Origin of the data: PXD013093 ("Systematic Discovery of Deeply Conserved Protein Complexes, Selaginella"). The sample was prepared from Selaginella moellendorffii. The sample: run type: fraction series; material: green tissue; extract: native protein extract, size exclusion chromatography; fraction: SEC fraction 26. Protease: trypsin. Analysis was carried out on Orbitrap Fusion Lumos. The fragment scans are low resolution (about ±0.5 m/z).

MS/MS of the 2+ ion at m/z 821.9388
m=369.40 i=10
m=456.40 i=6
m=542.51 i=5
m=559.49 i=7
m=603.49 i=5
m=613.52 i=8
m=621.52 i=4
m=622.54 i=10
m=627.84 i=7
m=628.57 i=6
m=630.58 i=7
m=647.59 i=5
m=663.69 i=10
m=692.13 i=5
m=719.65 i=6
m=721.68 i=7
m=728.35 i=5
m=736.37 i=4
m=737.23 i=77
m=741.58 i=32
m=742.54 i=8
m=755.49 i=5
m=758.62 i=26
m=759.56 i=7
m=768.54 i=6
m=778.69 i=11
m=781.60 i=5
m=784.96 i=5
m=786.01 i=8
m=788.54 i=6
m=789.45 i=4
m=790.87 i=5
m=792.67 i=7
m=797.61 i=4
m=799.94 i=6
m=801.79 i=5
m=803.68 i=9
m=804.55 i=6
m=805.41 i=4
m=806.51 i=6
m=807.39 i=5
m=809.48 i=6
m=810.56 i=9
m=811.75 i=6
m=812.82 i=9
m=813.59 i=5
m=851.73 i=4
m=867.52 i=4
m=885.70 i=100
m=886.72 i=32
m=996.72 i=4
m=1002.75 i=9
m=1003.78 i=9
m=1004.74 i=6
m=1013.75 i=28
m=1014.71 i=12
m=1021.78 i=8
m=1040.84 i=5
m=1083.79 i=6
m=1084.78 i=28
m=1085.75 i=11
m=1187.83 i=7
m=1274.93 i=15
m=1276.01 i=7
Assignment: FLANLAQPGQFSPPR
Assignment confidence: 99%
Other candidates: nothing close
Molecular formula: C76H115N21O20
Monoisotopic mass: 1641.8627 Da
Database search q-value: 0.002
Measured neutral mass: 1641.863 Da
Identified fragments:
369.40  y3
456.40  y4
603.49  y5
788.54  y7
885.70  y8
1013.75  y9
1084.78  y10
692.13  y13 2+
559.49  b5
630.58  b6
758.62  b7
1040.84  b10
1187.83  b11
1274.93  b12
996.72  y9-NH3
542.51  b5-NH3
613.52  b6-NH3
741.58  b7-NH3
742.54  b7-NH3 isotope
759.56  b7 isotope
886.72  y8 isotope
1014.71  y9 isotope
1085.75  y10 isotope
1276.01  b12 isotope